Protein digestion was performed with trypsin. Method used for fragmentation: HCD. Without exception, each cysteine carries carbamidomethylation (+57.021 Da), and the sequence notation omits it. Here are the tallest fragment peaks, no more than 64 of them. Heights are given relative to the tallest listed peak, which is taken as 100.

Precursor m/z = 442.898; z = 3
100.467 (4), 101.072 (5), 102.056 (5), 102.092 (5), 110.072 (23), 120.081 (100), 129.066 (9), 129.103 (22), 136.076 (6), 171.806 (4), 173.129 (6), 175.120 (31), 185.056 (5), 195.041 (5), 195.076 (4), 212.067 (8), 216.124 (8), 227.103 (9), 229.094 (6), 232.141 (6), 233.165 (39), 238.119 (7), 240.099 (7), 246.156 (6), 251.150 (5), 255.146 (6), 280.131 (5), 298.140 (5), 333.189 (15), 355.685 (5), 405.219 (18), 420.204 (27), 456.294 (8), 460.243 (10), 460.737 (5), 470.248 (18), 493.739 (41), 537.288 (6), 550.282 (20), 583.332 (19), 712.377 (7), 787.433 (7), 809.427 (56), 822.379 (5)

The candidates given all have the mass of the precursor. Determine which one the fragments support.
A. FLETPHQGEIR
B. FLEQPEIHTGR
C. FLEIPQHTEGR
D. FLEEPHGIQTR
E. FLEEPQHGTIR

Candidate B. Matching b and y ions: 1 for A, 8 for B, 2 for C, 1 for D and 2 for E.

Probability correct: 0.99
Fragment annotation: 175.120 y1; 232.141 y2; 333.189 y3; 470.248 y4; 583.332 y5; 712.377 y6; 809.427 y7; 405.219 y7²⁺; 460.243 y8-H2O²⁺; 460.737 y8-NH3²⁺; 233.165 a2; 227.103 int(PE); 251.150 int(IH); 101.072 imm Q; 102.056 imm E; 110.072 imm H; 120.081 imm F